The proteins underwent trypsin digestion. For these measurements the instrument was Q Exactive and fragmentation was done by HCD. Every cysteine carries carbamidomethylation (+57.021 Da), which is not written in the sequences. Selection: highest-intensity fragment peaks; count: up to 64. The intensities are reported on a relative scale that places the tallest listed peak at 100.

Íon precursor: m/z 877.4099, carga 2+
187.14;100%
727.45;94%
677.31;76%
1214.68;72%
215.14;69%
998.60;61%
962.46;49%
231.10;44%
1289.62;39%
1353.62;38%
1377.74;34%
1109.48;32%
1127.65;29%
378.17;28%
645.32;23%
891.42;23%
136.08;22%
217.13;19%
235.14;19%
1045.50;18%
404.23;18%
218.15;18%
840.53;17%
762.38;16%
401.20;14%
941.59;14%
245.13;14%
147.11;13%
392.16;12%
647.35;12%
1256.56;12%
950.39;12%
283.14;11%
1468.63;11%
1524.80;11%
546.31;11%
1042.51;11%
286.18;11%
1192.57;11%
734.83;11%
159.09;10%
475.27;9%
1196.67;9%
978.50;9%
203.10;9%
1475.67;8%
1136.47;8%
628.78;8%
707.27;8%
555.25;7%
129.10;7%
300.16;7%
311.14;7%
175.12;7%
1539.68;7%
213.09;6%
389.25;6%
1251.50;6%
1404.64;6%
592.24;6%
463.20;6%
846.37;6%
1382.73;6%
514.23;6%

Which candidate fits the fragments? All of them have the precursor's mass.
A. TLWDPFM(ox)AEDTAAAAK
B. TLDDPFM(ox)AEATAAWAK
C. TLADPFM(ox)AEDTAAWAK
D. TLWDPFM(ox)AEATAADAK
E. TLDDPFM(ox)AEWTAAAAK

Selected: C, TLADPFM(ox)AEDTAAWAK. b and y ions matched in the spectrum: 6 for A, 8 for B, 22 for C, 6 for D and 4 for E.

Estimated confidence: 0.99
Peak identities: [(129.10, "y1-H2O"), (147.11, "y1"), (159.09, "imm(W)"), (187.14, "a2"), (213.09, "internal DP"), (215.14, "b2"), (217.13, "internal PF-CO"), (218.15, "y2"), (245.13, "internal PF"), (286.18, "b3"), (300.16, "internal LAD"), (392.16, "internal PFM(ox)"), (401.20, "b4"), (404.23, "y3"), (463.20, "internal PFM(ox)A"), (475.27, "y4"), (546.31, "y5"), (555.25, "y10++"), (592.24, "internal PFM(ox)AE"), (628.78, "y11++"), (645.32, "b6"), (647.35, "y6"), (677.31, "y12++"), (707.27, "internal PFM(ox)AED"), (734.83, "y13++"), (762.38, "y7"), (891.42, "y8"), (962.46, "y9"), (1045.50, "y10-CH4SO"), (1109.48, "y10"), (1192.57, "y11-CH4SO"), (1256.56, "y11"), (1289.62, "y12-CH4SO"), (1353.62, "y12"), (1404.64, "y13-CH4SO"), (1468.63, "y13"), (1539.68, "y14")]
Probably mixed in: TEFYSEGTIPLQTLR, 2+, precursor 877.95. Ions: y1 175.12, b2 231.10, b3 378.17, y3 389.25, y6 727.45, y7 840.53, y9 998.60, y10 1127.65, y11 1214.68, y12 1377.74